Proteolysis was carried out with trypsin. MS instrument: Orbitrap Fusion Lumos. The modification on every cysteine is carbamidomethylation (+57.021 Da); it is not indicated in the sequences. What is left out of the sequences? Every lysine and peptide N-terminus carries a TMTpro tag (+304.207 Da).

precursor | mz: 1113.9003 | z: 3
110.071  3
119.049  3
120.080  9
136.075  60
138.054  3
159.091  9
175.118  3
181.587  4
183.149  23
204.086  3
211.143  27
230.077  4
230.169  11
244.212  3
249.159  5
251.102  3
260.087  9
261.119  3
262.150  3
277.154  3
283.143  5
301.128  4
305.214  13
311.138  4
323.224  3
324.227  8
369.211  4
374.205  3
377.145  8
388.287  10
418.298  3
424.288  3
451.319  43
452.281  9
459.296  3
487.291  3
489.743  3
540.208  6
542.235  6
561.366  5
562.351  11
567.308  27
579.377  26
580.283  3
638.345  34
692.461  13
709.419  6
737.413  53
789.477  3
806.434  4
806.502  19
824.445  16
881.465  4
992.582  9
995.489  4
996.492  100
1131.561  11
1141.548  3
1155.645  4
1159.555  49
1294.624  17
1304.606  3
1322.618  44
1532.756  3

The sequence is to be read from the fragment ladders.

The precursor ion (m/z 1113.9003, charge 3+) has a neutral mass of 3338.679 Da.

For the y series, read from the C-terminus and start from water plus a proton (19.018):
y1 451.319: +432.301 = K(+304.21)
y2 579.377: +128.058 = Q
y3 692.461: +113.084 = L/I
y4 806.502: +114.041 = N
y5 992.582: +186.080 = W
y6 1155.645: +163.063 = Y
Interval from the last y ion to the full peptide (MH+): 2184.04 = a gap (residues unknown)

Reading the b ions from the N-terminus, with a proton (1.007) as the start:
b1 452.281: +451.274 = F with the terminal +304.21
b2 567.308: +115.027 = D
b3 638.345: +71.037 = A
b4 737.413: +99.068 = V
b5 824.445: +87.032 = S
b6 881.465: +57.020 = G
b7 996.492: +115.027 = D
b8 1159.555: +163.063 = Y
b9 1322.618: +163.063 = Y
b11 1532.756: +210.138 = a gap (could be L/I + P, in either order)

Given the precursor mass, the b ion at 1532.756 and the y ion at 1155.645 break bonds that are 652.29 apart: a gap (residues unknown)

Partial sequence: FDAVSGDYY[210.138 Da][652.29 Da]YWNLQK. I and L are not distinguished.

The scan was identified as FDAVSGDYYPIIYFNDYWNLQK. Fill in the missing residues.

Gap 210.138 -> PI (210.137)
Gap 652.29 -> IYFND (652.286)
The whole peptide comes to 3338.679 Da, against 3338.679 measured.

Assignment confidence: 99%
Interpreted peaks: imm F (120.080), imm Y (136.075), imm W (159.091), internal-PI-CO (183.149), internal-PI (211.143), internal-ND (230.077), internal-IY-CO (249.159), internal-SGD (260.087), internal-IY (277.154), internal-YF-CO (283.143), internal-WN (301.128), whole tag (305.214), internal-YF (311.138), internal-PII (324.227), internal-YPI (374.205), internal-FND (377.145), a1 (424.288), y1 (451.319), b1 (452.281), internal-YPII (487.291), internal-YFND (540.208), y2-H2O (561.366), y2-NH3 (562.351), b2 (567.308), y2 (579.377), b3 (638.345), y3 (692.461), a4 (709.419), b4 (737.413), y4-NH3 (789.477), b5-H2O (806.434), y4 (806.502), b5 (824.445), b6 (881.465), y5 (992.582), b7 (996.492), a8 (1131.561), b8-H2O (1141.548), y6 (1155.645), b8 (1159.555), a9 (1294.624), b9-H2O (1304.606), b9 (1322.618), b11 (1532.756)